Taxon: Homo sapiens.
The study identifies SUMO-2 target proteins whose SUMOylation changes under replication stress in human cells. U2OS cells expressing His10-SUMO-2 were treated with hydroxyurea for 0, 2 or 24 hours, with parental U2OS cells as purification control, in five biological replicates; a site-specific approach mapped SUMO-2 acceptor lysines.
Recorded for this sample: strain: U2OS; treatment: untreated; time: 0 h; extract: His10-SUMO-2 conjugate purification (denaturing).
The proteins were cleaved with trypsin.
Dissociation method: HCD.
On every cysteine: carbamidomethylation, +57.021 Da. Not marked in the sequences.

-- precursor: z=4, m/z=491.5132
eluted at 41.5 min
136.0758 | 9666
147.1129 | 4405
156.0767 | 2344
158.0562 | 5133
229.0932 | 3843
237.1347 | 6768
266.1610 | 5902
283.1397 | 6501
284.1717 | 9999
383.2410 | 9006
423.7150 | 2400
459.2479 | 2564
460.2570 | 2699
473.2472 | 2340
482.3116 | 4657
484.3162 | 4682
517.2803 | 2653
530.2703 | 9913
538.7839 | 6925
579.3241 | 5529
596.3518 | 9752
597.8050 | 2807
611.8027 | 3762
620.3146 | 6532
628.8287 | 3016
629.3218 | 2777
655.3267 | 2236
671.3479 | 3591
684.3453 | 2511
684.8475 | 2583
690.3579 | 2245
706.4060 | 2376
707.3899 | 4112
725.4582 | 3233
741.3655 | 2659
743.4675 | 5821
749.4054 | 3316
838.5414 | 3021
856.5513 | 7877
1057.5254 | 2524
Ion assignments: y1 +K 147.1129, y2 +H 284.1717, y3 +V 383.2410, y4 +V 482.3116, y5 +N 596.3518, b1 +[Carbamyl]-N 158.0562, b2 +A 229.0932, b9++ 538.7839, b10++ +Y 620.3146, b11++ +Q 684.3453, b12++ +N 741.3655, y2-H2O 266.1610, y5-NH3 579.3241, y6-NH3 707.3899, b7-NH3++ 423.7150, b8-NH3++ 473.2472, b9-NH3++ 530.2703, b10-NH3++ 611.8027, internal VH 237.1347, imm(Y) 136.0758, b11++ iso1 684.8475
ID: [Carbamyl]-NAVIRHEVNYQNVVHK, probability 0.99
Chemical formula: C85H135N29O25 | Calculated mass: 1962.0184 Da | Cleavages seen: 9 of 15 | From protein: Zinc finger MYM-type protein 4 (ZMYM4, Q5VZL5) | Location: 450-465 | Taxon: Homo sapiens